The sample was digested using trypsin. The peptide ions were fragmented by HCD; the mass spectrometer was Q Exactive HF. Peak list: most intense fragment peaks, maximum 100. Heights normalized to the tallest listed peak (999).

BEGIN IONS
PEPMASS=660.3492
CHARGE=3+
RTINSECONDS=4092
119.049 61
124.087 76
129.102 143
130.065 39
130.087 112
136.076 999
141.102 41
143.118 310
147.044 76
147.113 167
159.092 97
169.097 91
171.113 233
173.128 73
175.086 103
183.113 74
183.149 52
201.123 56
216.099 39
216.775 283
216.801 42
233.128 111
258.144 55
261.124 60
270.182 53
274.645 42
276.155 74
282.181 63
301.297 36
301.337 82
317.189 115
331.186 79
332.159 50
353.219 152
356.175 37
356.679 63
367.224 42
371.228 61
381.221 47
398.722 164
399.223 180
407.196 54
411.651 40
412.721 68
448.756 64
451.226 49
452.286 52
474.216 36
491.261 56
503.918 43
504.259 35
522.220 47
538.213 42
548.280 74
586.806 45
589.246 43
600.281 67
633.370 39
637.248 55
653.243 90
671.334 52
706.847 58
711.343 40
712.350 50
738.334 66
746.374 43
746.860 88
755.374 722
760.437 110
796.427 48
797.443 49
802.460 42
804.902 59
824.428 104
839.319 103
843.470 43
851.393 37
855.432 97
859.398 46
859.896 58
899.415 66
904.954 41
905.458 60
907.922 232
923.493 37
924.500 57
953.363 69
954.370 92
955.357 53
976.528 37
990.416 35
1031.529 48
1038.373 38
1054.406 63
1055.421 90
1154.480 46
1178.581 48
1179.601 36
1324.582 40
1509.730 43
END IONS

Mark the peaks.
129.102 = y1-H2O+, 130.087 = y1-NH3+, 136.076 = imm. Y, 143.118 = a2+, 147.113 = y1+, 171.113 = b2+, 270.182 = b3+, 332.159 = int PAY, 353.219 = b4-H2O+, 371.228 = b4+, 452.286 = b5-H2O+, 671.334 = y11++, 706.847 = y12++, 746.374 = y13-H2O++, 746.860 = y13-NH3++, 755.374 = y13++, 802.460 = y7+, 804.902 = y14++, 855.432 = y15++, 904.954 = y16++, 905.458 = y16++ 13C, 1031.529 = y9+, 1178.581 = y10+, 1509.730 = y13+

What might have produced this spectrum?
AVVTVPAYFNDAQRQATK [0.99]

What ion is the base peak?
m/z 136.076 = imm. Y; the immonium ion of tyrosine.